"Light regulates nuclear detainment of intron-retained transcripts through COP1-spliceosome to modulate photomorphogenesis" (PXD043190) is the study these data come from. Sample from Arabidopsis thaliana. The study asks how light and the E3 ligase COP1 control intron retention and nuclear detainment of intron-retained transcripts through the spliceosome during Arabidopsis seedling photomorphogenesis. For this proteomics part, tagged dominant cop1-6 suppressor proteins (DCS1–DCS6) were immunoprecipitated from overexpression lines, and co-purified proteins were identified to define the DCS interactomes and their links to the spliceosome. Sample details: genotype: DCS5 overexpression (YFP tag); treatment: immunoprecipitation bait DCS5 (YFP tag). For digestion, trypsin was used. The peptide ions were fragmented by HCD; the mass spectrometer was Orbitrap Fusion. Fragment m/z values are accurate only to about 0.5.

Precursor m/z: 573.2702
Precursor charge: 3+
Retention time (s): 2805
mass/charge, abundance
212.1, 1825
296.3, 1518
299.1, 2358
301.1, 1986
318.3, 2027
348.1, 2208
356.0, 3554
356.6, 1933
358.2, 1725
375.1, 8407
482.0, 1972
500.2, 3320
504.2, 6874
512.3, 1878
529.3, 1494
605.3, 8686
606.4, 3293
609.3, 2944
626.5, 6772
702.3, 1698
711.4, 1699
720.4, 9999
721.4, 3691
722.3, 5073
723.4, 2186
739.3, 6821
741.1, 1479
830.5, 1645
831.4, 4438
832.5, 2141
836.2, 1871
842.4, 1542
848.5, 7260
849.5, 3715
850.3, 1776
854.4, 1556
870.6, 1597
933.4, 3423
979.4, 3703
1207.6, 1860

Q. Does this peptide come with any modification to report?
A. Negative.

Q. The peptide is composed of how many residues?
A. Residue count: 14.

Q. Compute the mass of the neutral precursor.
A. Multiplying (m/z − 1.00728) by 3 gives a neutral mass of 1716.789 Da.

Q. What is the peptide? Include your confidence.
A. NPYHNIMQDTESLR, 0.99

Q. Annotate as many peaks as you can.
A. [(720.4, "y6"), (605.3, "y5"), (375.1, "b3 or y3"), (848.5, "y7"), (504.2, "y4"), (739.3, "b6"), (722.3, "b6-NH3"), (849.5, "y7 iso1"), (979.4, "y8"), (721.4, "y6 iso1"), (500.2, "b8(2+)"), (606.4, "y5 iso1"), (609.3, "b5-NH3"), (723.4, "b6-NH3 iso1"), (512.3, "b4"), (212.1, "b2"), (358.2, "y3-NH3 or b3-NH3"), (711.4, "a6"), (702.3, "y6-H2O")]

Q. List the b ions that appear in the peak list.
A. b2, b4, b6 and b8.

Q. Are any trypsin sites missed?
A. The peptide contains none.